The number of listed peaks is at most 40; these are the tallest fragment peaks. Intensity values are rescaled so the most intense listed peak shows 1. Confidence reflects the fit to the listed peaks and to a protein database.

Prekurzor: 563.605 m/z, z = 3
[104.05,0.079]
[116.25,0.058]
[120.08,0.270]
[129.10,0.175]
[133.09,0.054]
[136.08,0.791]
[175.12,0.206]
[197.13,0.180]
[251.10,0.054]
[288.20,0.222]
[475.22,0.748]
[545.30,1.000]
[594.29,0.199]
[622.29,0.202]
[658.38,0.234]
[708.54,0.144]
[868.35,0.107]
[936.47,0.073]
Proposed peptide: [+26.0157]-IGYDFMDYLGAELR (low, 45%) or [+26.0157]-LGYDFMDYLGAELR (low, 45%)
Annotation (first sequence):
[104.05,0.079] = imm M
[116.25,0.058] = unassigned
[120.08,0.270] = imm F
[129.10,0.175] = unassigned
[133.09,0.054] = unassigned
[136.08,0.791] = imm Y
[175.12,0.206] = y1
[197.13,0.180] = b2
[251.10,0.054] = unassigned
[288.20,0.222] = y2
[475.22,0.748] = b4
[545.30,1.000] = y5
[594.29,0.199] = a5
[622.29,0.202] = b5
[658.38,0.234] = y6
[708.54,0.144] = unassigned
[868.35,0.107] = b7
[936.47,0.073] = y8

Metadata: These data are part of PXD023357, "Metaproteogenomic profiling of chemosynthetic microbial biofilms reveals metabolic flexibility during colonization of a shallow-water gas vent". Sample details: organism: microbial mat metagenome (Epsilon- and Gammaproteobacteria); material: filamentous microbial biofilm; setting: shallow-water marine gas vent, about 3 m depth; extract: total protein, Laemmli buffer and urea, in-gel trypsin digest; method: label-free nanoLC-MS/MS, C18, Q Exactive HF, data-dependent acquisition. The proteins had been digested by trypsin.